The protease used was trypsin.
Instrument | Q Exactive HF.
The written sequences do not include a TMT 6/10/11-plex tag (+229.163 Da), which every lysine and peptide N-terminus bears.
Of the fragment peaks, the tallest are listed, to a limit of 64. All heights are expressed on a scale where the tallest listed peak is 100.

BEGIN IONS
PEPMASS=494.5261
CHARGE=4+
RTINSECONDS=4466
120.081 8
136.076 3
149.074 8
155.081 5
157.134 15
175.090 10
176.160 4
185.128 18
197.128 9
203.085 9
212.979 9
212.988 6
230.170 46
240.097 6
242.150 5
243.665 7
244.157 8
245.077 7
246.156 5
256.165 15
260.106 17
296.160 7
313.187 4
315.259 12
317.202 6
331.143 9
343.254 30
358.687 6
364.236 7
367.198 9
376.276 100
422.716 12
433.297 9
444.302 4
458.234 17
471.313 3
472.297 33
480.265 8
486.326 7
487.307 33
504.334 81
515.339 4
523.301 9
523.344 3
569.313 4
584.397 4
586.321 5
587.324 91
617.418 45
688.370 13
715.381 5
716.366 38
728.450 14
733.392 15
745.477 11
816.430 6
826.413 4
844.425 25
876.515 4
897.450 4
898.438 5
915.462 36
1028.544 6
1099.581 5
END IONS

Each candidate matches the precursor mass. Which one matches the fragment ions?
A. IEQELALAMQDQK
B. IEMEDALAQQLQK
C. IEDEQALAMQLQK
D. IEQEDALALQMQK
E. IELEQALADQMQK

Candidate C: IEDEQALAMQLQK. Looking at matched b and y ions, we get 5 for A, 6 for B, 13 for C, 10 for D and 4 for E.

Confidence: 99%
Explained peaks: y1 376.276, b3 587.324, y2 504.334, cleaved tag 230.170, y3 617.418, b4 716.366, b6 915.462, y2-17 487.307, b2 472.297, b1 343.254, b5 844.425, int(AL) 185.128, int(MQ) 260.106, int(ALA) 256.165, int(AL-28) 157.134, y4-17 728.450, a4 688.370, a1 315.259, y4 745.477, int(AM-28) 175.090, int(AMQ) 331.143, int(AM) 203.085, y2-17(2+) 244.157, y2-18 486.326, int(ED) 245.077, b7 1028.544, a5 816.430, int(QL) 242.150, b8 1099.581, b6-17 898.438, a2 444.302, b3-18 569.313, b5-18 826.413, b6-18 897.450, int(QAL) 313.187, y5 876.515